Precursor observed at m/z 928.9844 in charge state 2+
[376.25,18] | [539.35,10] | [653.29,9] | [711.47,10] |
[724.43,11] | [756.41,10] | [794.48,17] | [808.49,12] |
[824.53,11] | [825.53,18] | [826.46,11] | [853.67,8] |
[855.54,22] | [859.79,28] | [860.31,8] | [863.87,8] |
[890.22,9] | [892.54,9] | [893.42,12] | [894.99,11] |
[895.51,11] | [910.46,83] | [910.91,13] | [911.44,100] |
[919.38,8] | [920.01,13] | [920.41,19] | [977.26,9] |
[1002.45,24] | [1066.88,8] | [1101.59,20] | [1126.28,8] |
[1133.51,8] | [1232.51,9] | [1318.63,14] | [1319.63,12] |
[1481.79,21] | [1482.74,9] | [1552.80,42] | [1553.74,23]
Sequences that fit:
- (itraq8)-AYGGAYDVMSSK(itraq8) | 99%
Mass error: -3.1 ppm
Bonds covered: 7 of 11
Organism: Homo sapiens
Neutral mass: 1855.954 Da
Order not shown by the fragments: Y6-D7, S10-K12
Peaks accounted for: {"y4": 756.41, "y5": 855.54, "y7": 1133.51, "y10": 1318.63, "y11": 1481.79, "b1": 376.25, "b2": 539.35, "b4": 653.29, "b5": 724.43, "b7": 1002.45, "b8": 1101.59, "b9": 1232.51, "parent-H2O^2": 920.01, "y11 13C": 1482.74}

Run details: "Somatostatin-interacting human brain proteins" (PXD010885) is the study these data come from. The sample derives from Homo sapiens. Streptavidin bead capture with biotinylated SST baits, acidic elution, TCEP reduction, 4-vinylpyridine alkylation, trypsin digestion, iTRAQ 8-plex labelling, pooled; C18 or high pH fractionation; nanoLC C18 on Orbitrap Fusion, SPS-MS3 (CID MS2, HCD MS3). Sample conditions: material: brain frontal lobe extract; clinical group: non-dementia postmortem; extract: streptavidin affinity capture eluate with biotinylated somatostatin peptide baits; mixed baits: SST28, SST14, SST14Δ7–10 control. The digesting enzyme was trypsin. Run on Orbitrap Fusion ETD, fragmented with CID. MS2 resolution: low (0.5 m/z tolerance).